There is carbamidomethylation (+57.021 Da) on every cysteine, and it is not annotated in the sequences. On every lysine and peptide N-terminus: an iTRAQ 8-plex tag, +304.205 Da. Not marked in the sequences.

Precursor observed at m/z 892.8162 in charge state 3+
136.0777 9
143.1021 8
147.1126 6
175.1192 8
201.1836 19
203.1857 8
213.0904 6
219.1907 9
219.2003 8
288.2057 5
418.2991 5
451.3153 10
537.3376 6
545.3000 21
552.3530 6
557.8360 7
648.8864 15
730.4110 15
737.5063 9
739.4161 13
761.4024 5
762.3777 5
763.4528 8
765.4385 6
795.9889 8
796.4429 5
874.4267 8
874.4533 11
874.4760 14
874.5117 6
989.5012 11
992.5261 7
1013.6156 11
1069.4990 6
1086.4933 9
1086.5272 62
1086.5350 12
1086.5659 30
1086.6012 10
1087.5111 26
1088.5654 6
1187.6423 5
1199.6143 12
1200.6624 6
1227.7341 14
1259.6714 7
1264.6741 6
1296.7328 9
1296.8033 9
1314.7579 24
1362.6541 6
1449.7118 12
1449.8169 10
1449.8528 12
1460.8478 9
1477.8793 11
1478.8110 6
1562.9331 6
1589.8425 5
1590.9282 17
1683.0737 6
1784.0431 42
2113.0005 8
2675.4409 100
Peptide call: KFETLSYLPDLTDEQLR, 99%
Calculated mass: 2675.4632 Da; Explained intensity: 30%; From protein: Ribulose bisphosphate carboxylase small subunit (rbcS, A0A075M506); Protein's organism: Arachis hypogaea; Stretches of unproven order: F2-E3, L11-D13, E14-Q15
Assignments: {"b6": 1314.7579, "y4": 545.3000, "b8": 1590.9282, "b7-H2O++": 730.4110, "b6-H2O++": 648.8864, "b5": 1227.7341, "b7++": 739.4161, "y9": 1086.5350, "y10": 1199.6143, "y12": 1449.7118, "y8": 989.5012, "y7": 874.4533, "b3": 1013.6156, "b1": 737.5063, "imm Y": 136.0777, "y1": 175.1192, "b4++": 557.8360, "y9-NH3": 1069.4990, "a8": 1562.9331, "y11": 1362.6541, "y2": 288.2057}

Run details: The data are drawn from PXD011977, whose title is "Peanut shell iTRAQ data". Sample organism: Arachis hypogaea. The sample: run type: fraction series; material: shell; extract: high-pH reversed-phase peptide fraction; itraq channels: mixed treatment conditions. Enzyme: trypsin. MS used: TripleTOF 5600.